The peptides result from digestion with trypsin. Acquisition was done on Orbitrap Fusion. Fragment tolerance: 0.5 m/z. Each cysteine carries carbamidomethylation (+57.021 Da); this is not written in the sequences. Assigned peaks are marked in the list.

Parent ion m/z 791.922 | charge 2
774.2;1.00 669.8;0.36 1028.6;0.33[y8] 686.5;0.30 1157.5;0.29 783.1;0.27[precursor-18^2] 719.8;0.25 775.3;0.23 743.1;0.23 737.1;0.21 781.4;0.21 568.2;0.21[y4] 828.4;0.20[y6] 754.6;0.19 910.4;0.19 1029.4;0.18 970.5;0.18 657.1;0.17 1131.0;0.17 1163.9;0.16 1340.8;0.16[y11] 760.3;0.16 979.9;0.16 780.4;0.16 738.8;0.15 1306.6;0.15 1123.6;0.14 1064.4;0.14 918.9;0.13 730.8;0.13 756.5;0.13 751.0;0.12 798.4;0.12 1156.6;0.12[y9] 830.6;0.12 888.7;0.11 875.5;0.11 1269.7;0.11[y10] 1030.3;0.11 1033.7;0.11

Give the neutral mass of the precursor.
From (m/z − 1.00728) × 2 we get 1581.829 Da.

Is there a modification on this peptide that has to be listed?
None to report.

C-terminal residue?
Lysine, i.e. K.

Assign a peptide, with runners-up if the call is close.
ELALQTVFLEYEK - 0.99

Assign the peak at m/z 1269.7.
m/z 1269.7 is identified as y10, representing the last 10 residues (LQTVFLEYEK), charge 1+.

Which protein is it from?
Farnesyl pyrophosphate synthase (KP509_05G037300, A0A8T2UKZ0), residues 296 to 308.

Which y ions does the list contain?
y4, y6, y8, y9, y10 and y11.